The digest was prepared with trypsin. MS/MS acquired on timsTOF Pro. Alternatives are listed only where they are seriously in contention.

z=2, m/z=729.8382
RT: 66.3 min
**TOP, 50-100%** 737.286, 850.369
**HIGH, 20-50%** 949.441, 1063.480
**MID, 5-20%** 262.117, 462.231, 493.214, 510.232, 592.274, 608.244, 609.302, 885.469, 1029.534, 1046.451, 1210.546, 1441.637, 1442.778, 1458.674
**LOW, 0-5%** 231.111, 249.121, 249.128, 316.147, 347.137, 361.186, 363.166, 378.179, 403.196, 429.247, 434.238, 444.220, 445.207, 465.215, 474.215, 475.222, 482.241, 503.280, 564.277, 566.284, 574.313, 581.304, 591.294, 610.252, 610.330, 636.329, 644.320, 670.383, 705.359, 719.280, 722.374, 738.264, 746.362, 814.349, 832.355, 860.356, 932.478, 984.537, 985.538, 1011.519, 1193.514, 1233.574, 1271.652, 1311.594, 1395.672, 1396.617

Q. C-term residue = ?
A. Arginine (R)

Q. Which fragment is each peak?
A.
y_4	493.214
y_5	608.244
y_6	737.286
y_7	850.369
y_8	949.441
y_8++	475.222
y_9	1063.480
y_10	1210.546
y_11	1311.594
b_2	249.121
b_4	510.232
b_5	609.302
y_6-H2O	719.280
y_7-H2O	832.355
y_9-NH3	1046.451
y_10-NH3	1193.514
b_2-H2O	231.111
b_3-H2O	378.179
b_5-H2O	591.294
b_5-NH3	592.274
b_6-NH3	705.359
a_4	482.241
a_5	581.304
internal FN	262.117
internal FNV	361.186
internal TFN	363.166
internal TFNV	462.231

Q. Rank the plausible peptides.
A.
- FTFNVLEDGC(+57.02)TR | confident, 99%

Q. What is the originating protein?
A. Collagen alpha-2(I) chain (col1a2, O93484, Oncorhynchus mykiss), residues 1298 to 1309 (other genes whose proteins hold it: 18).

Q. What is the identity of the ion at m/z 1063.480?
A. The ion y_9 gives the peak at m/z 1063.480; it corresponds to the last 9 residues (NVLEDGCTR), charge 1+.

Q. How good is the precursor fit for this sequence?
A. That is an error of +0.6 ppm, since the calculated m/z is 729.8377.

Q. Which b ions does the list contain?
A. b2, b4 and b5.